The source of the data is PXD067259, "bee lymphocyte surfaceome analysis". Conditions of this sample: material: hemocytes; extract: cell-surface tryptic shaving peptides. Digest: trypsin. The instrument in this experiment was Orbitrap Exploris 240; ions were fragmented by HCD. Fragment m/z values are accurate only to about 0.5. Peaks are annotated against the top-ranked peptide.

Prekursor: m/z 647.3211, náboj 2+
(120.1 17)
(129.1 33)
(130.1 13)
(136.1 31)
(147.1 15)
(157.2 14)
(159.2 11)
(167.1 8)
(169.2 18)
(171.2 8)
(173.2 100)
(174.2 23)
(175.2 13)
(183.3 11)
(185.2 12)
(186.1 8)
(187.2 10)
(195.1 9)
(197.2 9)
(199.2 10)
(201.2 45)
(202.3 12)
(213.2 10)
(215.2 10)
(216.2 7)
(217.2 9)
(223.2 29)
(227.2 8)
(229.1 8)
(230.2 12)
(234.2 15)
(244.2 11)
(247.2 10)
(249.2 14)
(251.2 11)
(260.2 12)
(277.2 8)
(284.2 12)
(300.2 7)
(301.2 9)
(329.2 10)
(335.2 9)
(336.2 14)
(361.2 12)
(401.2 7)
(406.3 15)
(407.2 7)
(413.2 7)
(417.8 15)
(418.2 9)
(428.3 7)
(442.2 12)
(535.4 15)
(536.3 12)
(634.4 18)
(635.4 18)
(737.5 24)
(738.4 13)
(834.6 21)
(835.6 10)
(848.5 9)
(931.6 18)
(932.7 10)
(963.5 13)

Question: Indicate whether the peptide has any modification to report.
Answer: No, none to report.

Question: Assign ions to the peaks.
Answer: [(129.1, "y1-H2O"), (147.1, "y1"), (173.2, "a2"), (183.3, "b2-H2O"), (201.2, "b2"), (217.2, "y2-NH3"), (234.2, "y2"), (335.2, "y3"), (406.3, "y4"), (535.4, "y5"), (634.4, "y6")]

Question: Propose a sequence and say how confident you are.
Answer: SLMDNVVEATSK
Confidence in the match: high

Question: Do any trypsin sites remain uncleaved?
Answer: None were missed.

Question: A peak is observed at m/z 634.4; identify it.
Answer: The peak at m/z 634.4 comes from y6, that is, the last 6 residues (VEATSK), charge 1+.

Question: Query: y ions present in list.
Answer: y1, y2, y3, y4, y5 and y6.